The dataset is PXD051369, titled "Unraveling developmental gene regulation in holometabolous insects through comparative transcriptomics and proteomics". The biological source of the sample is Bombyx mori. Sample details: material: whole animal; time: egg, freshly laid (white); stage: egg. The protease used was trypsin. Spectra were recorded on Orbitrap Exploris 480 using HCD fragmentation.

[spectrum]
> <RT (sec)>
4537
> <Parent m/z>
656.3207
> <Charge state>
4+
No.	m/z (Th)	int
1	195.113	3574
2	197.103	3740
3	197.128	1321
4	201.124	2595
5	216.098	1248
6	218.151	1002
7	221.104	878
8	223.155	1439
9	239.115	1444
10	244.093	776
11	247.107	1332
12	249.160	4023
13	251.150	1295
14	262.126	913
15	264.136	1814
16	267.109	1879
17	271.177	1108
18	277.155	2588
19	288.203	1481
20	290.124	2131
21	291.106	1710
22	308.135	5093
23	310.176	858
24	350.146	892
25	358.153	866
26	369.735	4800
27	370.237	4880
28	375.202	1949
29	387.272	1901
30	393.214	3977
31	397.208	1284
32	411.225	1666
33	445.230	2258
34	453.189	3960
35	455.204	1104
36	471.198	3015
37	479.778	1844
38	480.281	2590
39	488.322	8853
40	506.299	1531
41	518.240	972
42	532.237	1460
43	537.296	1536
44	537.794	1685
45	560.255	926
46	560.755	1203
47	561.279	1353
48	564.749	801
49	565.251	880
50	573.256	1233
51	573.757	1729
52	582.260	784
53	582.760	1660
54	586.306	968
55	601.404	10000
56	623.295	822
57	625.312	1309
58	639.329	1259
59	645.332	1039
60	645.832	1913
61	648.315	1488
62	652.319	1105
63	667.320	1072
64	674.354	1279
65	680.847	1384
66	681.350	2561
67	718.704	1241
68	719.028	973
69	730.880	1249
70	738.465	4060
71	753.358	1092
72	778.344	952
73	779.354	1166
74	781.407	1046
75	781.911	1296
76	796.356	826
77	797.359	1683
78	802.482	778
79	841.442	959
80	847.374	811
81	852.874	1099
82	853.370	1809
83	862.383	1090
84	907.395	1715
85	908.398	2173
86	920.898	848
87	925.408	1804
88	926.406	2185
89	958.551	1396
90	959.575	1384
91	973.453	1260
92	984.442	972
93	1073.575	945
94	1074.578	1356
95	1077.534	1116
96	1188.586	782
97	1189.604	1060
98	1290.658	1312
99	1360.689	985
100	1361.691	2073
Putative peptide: [Acetyl]-HQYPVEEHTVATDDGYHLTVLR (confidence 85%)
PTMs: acetylation on the N-terminus
Error: +1.0 ppm
Share of listed intensity explained: 39%
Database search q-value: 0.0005
Protein: Egg-specific protein (693022, Q17219)
Organism: Bombyx mori
Observed mass: 2621.254 Da
Annotated peaks:
| m/z | ion |
|---|---|
| 271.177 | y2-NH3 |
| 288.203 | y2 |
| 290.124 | b2-H2O |
| 291.106 | b2-NH3 |
| 308.135 | b2 |
| 358.153 | int. GYH |
| 369.735 | y6++ |
| 387.272 | y3 |
| 453.189 | b3-H2O |
| 471.198 | b3 |
| 479.778 | y8++ |
| 488.322 | y4 |
| 537.296 | y9++ |
| 537.794 | y9++ isotope |
| 573.256 | b9-H2O++ |
| 573.757 | b9-H2O++ isotope |
| 582.260 | b9++ |
| 601.404 | y5 |
| 639.329 | a5 |
| 645.332 | y11++ |
| 667.320 | b5 |
| 680.847 | y12++ |
| 738.465 | y6 |
| 796.356 | b6 |
| 907.395 | b7-H2O |
| 925.408 | b7 |
| 958.551 | y8 |
| 1073.575 | y9 |
| 1360.689 | y12 |